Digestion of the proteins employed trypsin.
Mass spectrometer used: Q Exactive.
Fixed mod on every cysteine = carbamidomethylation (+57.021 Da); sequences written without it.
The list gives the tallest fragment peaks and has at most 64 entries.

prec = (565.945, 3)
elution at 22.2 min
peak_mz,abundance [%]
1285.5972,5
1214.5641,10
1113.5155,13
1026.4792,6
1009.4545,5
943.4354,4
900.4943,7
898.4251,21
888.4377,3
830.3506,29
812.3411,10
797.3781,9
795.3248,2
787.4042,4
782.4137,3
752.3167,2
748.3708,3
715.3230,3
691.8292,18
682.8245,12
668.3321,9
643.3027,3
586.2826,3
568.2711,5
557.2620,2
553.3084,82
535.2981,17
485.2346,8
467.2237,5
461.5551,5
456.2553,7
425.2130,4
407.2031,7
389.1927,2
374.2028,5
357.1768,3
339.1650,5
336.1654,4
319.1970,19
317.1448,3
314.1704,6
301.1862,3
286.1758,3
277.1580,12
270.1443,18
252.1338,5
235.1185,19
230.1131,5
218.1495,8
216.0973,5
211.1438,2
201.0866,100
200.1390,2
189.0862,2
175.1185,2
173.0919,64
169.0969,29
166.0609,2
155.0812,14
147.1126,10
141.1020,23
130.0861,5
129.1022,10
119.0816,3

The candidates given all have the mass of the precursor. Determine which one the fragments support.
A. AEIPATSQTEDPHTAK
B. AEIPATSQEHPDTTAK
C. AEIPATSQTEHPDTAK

Chosen: A (AEIPATSQTEDPHTAK).

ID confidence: 0.99
Labelled peaks: {"129.1022": "y1-H2O+", "130.0861": "y1-NH3+", "141.1020": "internal PA-CO", "147.1126": "y1+", "169.0969": "internal PA", "173.0919": "a2+", "189.0862": "internal TS", "200.1390": "y2-H2O+", "201.0866": "b2+", "211.1438": "internal IP", "216.0973": "internal SQ", "218.1495": "y2+", "230.1131": "internal QT", "235.1185": "internal PH", "252.1338": "internal PAT-H2O", "270.1443": "internal PAT", "277.1580": "y5++", "286.1758": "a3+", "301.1862": "y3-H2O+", "314.1704": "b3+", "317.1448": "internal TSQ", "319.1970": "y3+", "336.1654": "internal PHT", "357.1768": "internal PATS", "407.2031": "internal PHTA", "456.2553": "y4+", "461.5551": "y13+++", "485.2346": "internal PATSQ", "535.2981": "y5-H2O+", "553.3084": "y5+", "557.2620": "y10++", "586.2826": "internal PATSQT", "643.3027": "y12++", "668.3321": "y6+", "682.8245": "y13-H2O++", "691.8292": "y13++", "748.3708": "y14++", "797.3781": "y7+", "898.4251": "y8+", "1009.4545": "y9-NH3+", "1026.4792": "y9+", "1113.5155": "y10+", "1214.5641": "y11+", "1285.5972": "y12+"}